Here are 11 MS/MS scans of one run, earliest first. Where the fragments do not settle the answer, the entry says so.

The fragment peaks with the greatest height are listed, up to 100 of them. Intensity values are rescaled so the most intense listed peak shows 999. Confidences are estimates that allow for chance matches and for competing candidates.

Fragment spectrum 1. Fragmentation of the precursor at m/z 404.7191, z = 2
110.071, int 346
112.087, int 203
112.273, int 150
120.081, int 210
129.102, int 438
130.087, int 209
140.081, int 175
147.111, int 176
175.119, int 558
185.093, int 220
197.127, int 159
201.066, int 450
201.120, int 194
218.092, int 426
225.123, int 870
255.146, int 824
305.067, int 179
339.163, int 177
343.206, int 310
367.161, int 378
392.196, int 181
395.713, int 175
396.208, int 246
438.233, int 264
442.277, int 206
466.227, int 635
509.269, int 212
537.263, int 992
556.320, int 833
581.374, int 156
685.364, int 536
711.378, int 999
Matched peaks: 175.12 -> y1 +R; 343.21 -> y3 +AP; 442.28 -> y4 +V; 556.32 -> y5 +N; 685.36 -> y6 +E; 367.16 -> b3 +(+26)-PEN; 466.23 -> b4 +V; 537.26 -> b5 +A; 255.15 -> y2-NH3; 225.12 -> a2; 339.16 -> a3; 438.23 -> a4; 509.27 -> a5; 395.71 -> prec-H2O++; 396.21 -> prec-NH3++; 112.09 -> Imm-R-NH3
Hits:
1. (+26)-PENVAPR (prob. 0.90)

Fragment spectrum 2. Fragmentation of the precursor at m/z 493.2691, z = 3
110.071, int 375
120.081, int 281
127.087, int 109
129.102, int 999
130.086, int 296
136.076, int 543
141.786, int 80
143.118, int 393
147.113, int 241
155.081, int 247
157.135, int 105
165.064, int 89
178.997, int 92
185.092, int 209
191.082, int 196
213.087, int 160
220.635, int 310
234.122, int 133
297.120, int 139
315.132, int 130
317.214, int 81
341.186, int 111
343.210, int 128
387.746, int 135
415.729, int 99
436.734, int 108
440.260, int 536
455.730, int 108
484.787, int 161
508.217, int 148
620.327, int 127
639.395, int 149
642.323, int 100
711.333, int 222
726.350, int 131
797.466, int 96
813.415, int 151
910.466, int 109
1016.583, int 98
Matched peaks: 343.21 -> y3 +PAR; 440.26 -> y4 +P; 220.64 -> y4++; 639.40 -> y6 +AK; 213.09 -> b2 +(+26)-AD; 508.22 -> b5 +TGH; 455.73 -> b9++; 185.09 -> a2; 110.07 -> Imm-H; 120.08 -> Imm-F
Hits:
1. (+26)-ADTGHAFLAKPPAR (prob. 0.35)
2. another sequence or form (prob. 0.65)

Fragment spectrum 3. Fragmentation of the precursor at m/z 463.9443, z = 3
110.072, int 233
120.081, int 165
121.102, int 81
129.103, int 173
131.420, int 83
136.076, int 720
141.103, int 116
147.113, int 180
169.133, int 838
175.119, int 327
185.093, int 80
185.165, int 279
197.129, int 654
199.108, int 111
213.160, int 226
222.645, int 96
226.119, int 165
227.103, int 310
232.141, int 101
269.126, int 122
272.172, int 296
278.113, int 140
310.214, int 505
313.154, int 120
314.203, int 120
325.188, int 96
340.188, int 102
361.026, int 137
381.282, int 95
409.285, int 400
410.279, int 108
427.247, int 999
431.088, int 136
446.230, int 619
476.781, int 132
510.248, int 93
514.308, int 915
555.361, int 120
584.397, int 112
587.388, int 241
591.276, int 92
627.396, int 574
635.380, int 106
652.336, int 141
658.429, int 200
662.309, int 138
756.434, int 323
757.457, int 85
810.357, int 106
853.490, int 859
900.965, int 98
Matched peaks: 175.12 -> y1 +R; 272.17 -> y2 +P; 514.31 -> y4 +GK(cam); 627.40 -> y5 +L; 314.20 -> y5++; 756.43 -> y6 +E; 853.49 -> y7 +P; 427.25 -> y7++; 476.78 -> y8++ +V; 226.12 -> b3 +GAP; 325.19 -> b4 +V; 310.21 -> internal PVI; 340.19 -> internal PEL; 409.29 -> internal PVIV; 635.38 -> internal PVIVPE
Hits:
1. GAPVIVPELGK(cam)PR (prob. 0.75)
2. another sequence or form (prob. 0.25)

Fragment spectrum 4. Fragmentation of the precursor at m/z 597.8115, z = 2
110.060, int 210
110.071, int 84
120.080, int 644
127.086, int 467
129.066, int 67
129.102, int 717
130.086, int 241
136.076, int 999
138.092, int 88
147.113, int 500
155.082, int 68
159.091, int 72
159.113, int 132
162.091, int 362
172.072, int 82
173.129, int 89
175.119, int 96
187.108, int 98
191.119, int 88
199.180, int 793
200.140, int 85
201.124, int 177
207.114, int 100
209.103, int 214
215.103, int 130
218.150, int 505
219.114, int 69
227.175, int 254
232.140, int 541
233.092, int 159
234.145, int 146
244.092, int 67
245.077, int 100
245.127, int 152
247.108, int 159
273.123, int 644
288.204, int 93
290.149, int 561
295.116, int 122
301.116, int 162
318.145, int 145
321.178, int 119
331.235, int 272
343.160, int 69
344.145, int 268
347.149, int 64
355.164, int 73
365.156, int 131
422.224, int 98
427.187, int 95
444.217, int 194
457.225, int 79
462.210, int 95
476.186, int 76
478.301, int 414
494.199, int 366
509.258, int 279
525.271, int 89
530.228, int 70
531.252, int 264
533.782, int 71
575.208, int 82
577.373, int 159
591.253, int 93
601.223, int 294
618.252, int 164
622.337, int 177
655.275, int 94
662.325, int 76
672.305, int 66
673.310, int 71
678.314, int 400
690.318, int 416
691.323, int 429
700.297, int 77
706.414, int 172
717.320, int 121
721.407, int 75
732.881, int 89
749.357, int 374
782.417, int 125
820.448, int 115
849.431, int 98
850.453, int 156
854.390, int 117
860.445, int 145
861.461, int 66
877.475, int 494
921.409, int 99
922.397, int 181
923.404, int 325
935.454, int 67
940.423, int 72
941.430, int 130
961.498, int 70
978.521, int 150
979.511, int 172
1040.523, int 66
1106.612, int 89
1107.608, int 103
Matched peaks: 147.11 -> y1 +K; 218.15 -> y2 +A; 331.24 -> y3 +L; 478.30 -> y4 +F; 577.37 -> y5 +V; 706.41 -> y6 +E; 820.45 -> y7 +N; 877.48 -> y8 +G; 155.08 -> b1 +(+26)-Q; 318.15 -> b2 +Y; 618.25 -> b5 +GNE; 717.32 -> b6 +V; 129.10 -> y1-H2O; 130.09 -> y1-NH3; 200.14 -> y2-H2O; 201.12 -> y2-NH3; 860.45 -> y8-NH3; 301.12 -> b2-NH3; 601.22 -> b5-NH3; 700.30 -> b6-NH3; 127.09 -> a1; 290.15 -> a2; 343.16 -> internal NEV; 120.08 -> Imm-F; 136.08 -> Imm-Y
Hits:
1. (+26)-QYGNEVFLAK (prob. 0.85)
2. another sequence or form (prob. 0.15)

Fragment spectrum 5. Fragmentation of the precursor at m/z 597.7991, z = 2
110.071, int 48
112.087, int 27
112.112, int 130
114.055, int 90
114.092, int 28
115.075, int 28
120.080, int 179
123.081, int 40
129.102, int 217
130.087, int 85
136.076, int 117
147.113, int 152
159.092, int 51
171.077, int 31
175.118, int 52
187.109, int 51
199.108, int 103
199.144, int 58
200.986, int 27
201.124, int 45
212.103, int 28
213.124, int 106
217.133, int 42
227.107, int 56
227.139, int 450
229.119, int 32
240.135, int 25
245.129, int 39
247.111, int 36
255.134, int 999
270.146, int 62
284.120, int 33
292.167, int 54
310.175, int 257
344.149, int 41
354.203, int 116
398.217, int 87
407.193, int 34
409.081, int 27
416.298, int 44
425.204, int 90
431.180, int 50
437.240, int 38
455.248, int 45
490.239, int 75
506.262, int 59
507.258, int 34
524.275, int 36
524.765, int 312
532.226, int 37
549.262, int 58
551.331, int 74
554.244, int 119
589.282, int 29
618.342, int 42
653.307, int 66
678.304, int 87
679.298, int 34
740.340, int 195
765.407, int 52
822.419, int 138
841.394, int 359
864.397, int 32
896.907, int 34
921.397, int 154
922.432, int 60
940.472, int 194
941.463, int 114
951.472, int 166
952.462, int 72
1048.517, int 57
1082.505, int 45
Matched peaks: 147.11 -> y1 +K; 310.18 -> y2 +Y; 425.20 -> y3 +D; 554.24 -> y4 +E; 653.31 -> y5 +V; 740.34 -> y6 +S; 841.39 -> y7 +T; 940.47 -> y8 +V; 255.13 -> b2 +(+26)-LD; 354.20 -> b3 +V; 455.25 -> b4 +T; 129.10 -> y1-H2O; 130.09 -> y1-NH3; 292.17 -> y2-H2O; 407.19 -> y3-H2O; 437.24 -> b4-H2O; 524.28 -> b5-H2O; 112.11 -> a1; 227.14 -> a2; 589.28 -> prec-NH3++; 187.11 -> internal SV; 201.12 -> internal VT; 229.12 -> internal VE; 431.18 -> internal SVED; 136.08 -> Imm-Y
Hits:
1. (+26)-LDVTSVEDYK (prob. 0.85)
2. another sequence or form (prob. 0.15)

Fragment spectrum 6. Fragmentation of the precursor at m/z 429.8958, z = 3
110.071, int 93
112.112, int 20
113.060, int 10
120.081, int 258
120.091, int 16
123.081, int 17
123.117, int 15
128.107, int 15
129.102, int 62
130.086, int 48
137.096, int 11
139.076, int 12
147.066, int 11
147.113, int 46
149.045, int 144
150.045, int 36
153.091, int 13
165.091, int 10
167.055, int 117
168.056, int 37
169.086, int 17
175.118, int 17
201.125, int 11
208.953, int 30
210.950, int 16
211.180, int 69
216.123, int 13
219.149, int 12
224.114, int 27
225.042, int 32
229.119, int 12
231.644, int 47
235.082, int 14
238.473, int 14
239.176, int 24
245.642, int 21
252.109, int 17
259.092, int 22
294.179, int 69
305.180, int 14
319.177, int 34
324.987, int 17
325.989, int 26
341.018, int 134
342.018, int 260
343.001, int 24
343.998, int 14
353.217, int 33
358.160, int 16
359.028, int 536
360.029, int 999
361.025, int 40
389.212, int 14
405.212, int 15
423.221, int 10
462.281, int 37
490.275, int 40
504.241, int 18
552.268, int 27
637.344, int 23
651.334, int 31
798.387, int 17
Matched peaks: 147.11 -> y1 +K; 294.18 -> y2 +F; 423.22 -> y3 +E; 552.27 -> y4 +E; 651.33 -> y5 +V; 239.18 -> b2 +(+26)-LV; 353.22 -> b3 +N; 490.28 -> b4 +H; 245.64 -> b4++; 637.34 -> b5 +F; 319.18 -> b5++; 129.10 -> y1-H2O; 130.09 -> y1-NH3; 405.21 -> y3-H2O; 112.11 -> a1; 211.18 -> a2; 462.28 -> a4; 358.16 -> internal VEE; 110.07 -> Imm-H; 120.08 -> Imm-F
Hits:
1. (+26)-LVNHFVEEFK (prob. 0.75)
2. another sequence or form (prob. 0.25)

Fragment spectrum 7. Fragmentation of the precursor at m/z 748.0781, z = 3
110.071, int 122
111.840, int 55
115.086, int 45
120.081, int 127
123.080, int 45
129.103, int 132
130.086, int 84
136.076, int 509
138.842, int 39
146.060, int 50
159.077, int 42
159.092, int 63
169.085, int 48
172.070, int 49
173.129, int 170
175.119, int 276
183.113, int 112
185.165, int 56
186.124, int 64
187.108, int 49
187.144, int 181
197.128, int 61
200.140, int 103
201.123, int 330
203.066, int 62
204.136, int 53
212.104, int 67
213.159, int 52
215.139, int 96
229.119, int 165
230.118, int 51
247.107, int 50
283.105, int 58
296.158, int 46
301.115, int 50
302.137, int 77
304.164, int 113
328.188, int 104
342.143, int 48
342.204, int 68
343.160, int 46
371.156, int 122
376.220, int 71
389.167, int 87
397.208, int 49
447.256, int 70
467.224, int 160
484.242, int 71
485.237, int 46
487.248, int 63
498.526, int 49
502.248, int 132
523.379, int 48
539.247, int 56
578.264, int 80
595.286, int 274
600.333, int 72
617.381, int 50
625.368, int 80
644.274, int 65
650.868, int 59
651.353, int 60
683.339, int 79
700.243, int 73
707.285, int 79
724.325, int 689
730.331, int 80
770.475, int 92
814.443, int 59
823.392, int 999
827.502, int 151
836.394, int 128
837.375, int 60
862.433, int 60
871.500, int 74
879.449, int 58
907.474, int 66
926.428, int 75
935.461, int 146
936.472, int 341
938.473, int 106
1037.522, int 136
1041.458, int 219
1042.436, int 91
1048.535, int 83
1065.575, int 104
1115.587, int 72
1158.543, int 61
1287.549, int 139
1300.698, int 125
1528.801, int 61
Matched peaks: 447.26 -> y4; 770.48 -> y7 +PLI; 1115.59 -> y10 +DTE; 1300.70 -> y11 +K(cam); 650.87 -> y11++; 1528.80 -> y13 +DI; 814.44 -> y14++ +V; 201.12 -> b2 +IS; 502.25 -> b5 +DSV; 129.10 -> y1-H2O; 130.09 -> y1-NH3; 200.14 -> y2-H2O; 183.11 -> b2-H2O; 484.24 -> b5-H2O; 173.13 -> a2
Hits:
1. ISDSVLVDIK(cam)DTEPLIQTAK (prob. 0.30)
2. another sequence or form (prob. 0.70)

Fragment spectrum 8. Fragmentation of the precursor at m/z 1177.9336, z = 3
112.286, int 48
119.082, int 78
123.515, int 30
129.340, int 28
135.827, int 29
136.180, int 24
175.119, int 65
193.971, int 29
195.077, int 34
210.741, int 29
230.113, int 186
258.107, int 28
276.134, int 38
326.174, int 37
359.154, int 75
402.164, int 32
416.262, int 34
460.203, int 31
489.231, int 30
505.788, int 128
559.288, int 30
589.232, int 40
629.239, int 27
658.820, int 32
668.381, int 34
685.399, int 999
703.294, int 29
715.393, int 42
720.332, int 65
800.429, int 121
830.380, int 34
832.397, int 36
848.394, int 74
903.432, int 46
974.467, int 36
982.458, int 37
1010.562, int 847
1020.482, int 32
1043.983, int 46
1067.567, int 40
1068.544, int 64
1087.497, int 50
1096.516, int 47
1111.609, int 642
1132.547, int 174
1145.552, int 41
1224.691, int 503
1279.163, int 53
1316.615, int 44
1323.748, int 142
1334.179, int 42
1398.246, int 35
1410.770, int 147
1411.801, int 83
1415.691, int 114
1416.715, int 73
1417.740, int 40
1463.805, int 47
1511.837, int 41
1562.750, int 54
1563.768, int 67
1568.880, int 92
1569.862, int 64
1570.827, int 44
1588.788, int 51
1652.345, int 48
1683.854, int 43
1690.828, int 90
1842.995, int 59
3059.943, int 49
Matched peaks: 175.12 -> y1 +R; 416.26 -> y3 +QL; 685.40 -> y6 +PTA; 800.43 -> y7 +D; 1010.56 -> y9 +PL; 505.79 -> y9++; 1111.61 -> y10 +T; 1224.69 -> y11 +I; 1323.75 -> y12 +V; 1410.77 -> y13 +S; 1511.84 -> y14 +T; 1568.88 -> y15 +G; 230.11 -> b2 +TQ; 359.15 -> b3 +E; 460.20 -> b4 +T; 720.33 -> b6 +M(ox)L; 848.39 -> b7 +Q; 1132.55 -> b9 +QR; 1316.62 -> b11 +PS; 658.82 -> b11++; 1415.69 -> b12 +V; 1562.75 -> b13 +F; 1690.83 -> b14 +Q; 982.46 -> b17++ +GTN(deam); 668.38 -> y6-NH3; 1334.18 -> y25-NH3++; 1398.25 -> y26-NH3++; 589.23 -> b5-H2O; 703.29 -> b6-NH3; 830.38 -> b7-H2O; 1068.54 -> b9-CH4SO; 1096.52 -> b20-NH3++; 1145.55 -> b21-H2O++; 258.11 -> internal QE; 276.13 -> internal FQ; 402.16 -> internal QGTN(deam); 559.29 -> internal PSVFQ
Hits:
1. TQETM(ox)LQQRPSVFQGTN(deam)GTSVITPLDPTAQLR (prob. 0.80)
2. TQETM(ox)LQQRPSVFQGTNGTSVITPLDPTAQLR at M+1 (prob. 0.10)
The 1 Da shift has two readings: isotope or deamidation.

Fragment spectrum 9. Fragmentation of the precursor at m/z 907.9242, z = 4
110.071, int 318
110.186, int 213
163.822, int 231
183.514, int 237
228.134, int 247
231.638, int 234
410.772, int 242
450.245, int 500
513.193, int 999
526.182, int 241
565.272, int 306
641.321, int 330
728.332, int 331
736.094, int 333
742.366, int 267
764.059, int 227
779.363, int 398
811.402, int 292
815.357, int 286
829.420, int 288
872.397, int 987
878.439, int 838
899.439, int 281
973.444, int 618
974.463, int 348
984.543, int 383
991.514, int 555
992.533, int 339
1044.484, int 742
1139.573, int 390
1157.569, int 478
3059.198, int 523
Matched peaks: 450.25 -> y4; 565.27 -> y5 +D; 728.33 -> y6 +Y; 815.36 -> y7 +S; 872.40 -> y8 +G; 641.32 -> internal PSNKDV; 110.07 -> Imm-H
Hits:
1. EGGHDVPSNKDVTSLDWNSDGTLLAM(ox)GSYDGFAR at M+1 (prob. 0.50)
2. another sequence or form (prob. 0.50)

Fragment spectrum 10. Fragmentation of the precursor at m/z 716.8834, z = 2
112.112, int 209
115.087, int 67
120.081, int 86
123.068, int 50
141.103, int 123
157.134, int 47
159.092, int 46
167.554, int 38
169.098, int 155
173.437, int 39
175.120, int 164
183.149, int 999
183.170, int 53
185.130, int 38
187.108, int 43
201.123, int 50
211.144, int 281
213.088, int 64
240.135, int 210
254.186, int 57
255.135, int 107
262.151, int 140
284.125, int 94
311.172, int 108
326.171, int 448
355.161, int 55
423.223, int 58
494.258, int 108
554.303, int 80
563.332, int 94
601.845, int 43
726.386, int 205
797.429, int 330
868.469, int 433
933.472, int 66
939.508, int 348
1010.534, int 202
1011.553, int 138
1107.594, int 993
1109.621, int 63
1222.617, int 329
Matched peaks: 175.12 -> y1 +R; 563.33 -> y4 +LFQ; 726.39 -> y5 +Y; 797.43 -> y6 +A; 868.47 -> y7 +A; 939.51 -> y8 +A; 1010.53 -> y9 +A; 1107.59 -> y10 +P; 554.30 -> y10++; 1222.62 -> y11 +D; 211.14 -> b2 +(+26)-AL; 326.17 -> b3 +D; 423.22 -> b4 +P; 494.26 -> b5 +A; 183.15 -> a2; 141.10 -> internal PA-CO; 169.10 -> internal PA; 213.09 -> internal DP; 240.14 -> internal PAA; 284.13 -> internal DPA; 311.17 -> internal PAAA; 355.16 -> internal DPAA; 120.08 -> Imm-F
Hits:
1. (+26)-ALDPAAAAYLFQR (prob. 0.85)
2. another sequence or form (prob. 0.15)

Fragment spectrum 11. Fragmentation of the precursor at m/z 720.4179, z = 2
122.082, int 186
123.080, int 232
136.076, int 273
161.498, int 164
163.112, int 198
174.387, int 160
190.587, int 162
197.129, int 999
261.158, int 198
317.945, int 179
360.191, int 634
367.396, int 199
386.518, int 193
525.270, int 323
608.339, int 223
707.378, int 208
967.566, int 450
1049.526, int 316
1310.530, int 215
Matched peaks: 261.16 -> y2 +NK; 967.57 -> y8; 197.13 -> b2 +(+26)-IG; 360.19 -> b3 +Y; 707.38 -> b6 +IYA; 136.08 -> Imm-Y
Hits:
1. (+26)-IGYIYALLFVNK (prob. 0.40)
2. another sequence or form (prob. 0.60)

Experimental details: The proteins underwent trypsin digestion. MS2 fragmentation method: HCD.